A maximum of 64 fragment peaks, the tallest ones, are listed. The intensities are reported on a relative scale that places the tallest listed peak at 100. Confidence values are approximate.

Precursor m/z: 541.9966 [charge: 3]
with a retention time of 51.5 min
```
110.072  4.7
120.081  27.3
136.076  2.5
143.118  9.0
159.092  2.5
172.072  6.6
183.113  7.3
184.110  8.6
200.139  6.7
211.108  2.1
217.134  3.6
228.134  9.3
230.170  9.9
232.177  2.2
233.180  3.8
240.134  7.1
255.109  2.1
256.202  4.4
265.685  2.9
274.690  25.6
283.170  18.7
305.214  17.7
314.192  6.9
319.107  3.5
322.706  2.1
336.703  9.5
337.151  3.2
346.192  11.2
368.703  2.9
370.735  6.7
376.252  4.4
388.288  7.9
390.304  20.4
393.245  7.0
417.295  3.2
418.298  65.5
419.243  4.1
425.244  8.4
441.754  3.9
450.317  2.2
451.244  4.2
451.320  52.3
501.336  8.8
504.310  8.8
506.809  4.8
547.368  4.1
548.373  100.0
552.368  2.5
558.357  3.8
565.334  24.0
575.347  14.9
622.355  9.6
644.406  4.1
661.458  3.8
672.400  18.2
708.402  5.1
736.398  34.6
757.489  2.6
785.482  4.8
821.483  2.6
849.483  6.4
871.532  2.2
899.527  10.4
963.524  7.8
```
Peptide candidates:
  (tmtpro)-IM(ox)GNLNLPK(tmtpro) (confidence 0.99)
Mods: a TMTpro tag on the N-terminus, oxidation on M2 and a TMTpro tag on K9 | Formula: C60[13C]14H128N14[15N]4O19S | Share of listed intensity explained: 64% | Cleavages seen: 8 of 8 | From protein: Persulfide dioxygenase ETHE1, mitochondrial (ETHE1, O95571) | Organism: Homo sapiens
Peak annotations: 172.07 (GN internal); 200.14 (NL-CO internal); 228.13 (NL internal); 274.69 (y2++); 305.21 (whole tag); 319.11 (M(ox)GN internal); 390.30 (a1+); 418.30 (b1+); 451.32 (y1+); 501.34 (b2-CH4SO+); 548.37 (y2+); 558.36 (b3-CH4SO+); 565.33 (b2+); 622.36 (b3+); 661.46 (y3+); 672.40 (b4-CH4SO+); 708.40 (a4+); 736.40 (b4+); 757.49 (y4-H2O+); 785.48 (b5-CH4SO+); 821.48 (a5+); 849.48 (b5+); 899.53 (b6-CH4SO+); 963.52 (b6+)

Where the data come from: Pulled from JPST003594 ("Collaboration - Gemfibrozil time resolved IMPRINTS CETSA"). The sample originates from Homo sapiens. Proteolysis: trypsin. The spectra come from Q Exactive, and fragmentation was by HCD.